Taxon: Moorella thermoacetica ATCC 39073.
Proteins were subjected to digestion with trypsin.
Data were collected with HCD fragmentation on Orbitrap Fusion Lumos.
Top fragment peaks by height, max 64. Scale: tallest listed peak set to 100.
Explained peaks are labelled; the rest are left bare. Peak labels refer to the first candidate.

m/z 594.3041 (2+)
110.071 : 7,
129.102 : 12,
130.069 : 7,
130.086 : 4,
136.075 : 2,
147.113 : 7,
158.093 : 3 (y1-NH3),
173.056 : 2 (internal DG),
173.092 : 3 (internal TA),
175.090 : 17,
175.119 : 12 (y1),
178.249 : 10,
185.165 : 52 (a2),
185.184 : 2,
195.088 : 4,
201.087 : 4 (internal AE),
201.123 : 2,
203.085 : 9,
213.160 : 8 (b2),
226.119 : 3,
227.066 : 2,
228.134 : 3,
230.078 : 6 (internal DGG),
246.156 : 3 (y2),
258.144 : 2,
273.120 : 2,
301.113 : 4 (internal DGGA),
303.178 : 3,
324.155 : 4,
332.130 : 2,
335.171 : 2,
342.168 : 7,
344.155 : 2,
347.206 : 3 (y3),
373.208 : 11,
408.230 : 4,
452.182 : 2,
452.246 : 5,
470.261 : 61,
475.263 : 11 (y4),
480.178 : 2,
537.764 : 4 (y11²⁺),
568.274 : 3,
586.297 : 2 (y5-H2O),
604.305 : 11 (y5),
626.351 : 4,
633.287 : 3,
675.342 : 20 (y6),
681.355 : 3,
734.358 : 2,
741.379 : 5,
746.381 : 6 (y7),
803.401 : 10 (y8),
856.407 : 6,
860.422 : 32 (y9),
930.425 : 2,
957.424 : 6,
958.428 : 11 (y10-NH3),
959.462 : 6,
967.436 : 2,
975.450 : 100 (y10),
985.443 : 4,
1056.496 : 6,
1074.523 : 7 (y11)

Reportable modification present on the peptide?
The answer is no.

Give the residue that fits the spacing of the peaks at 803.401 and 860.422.
The distance between the peaks is 57.021, which fits the residue mass of glycine (G), 57.021.

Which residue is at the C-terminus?
Arginine, R.

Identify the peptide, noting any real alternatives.
IVDGGAAEQTAR - 0.99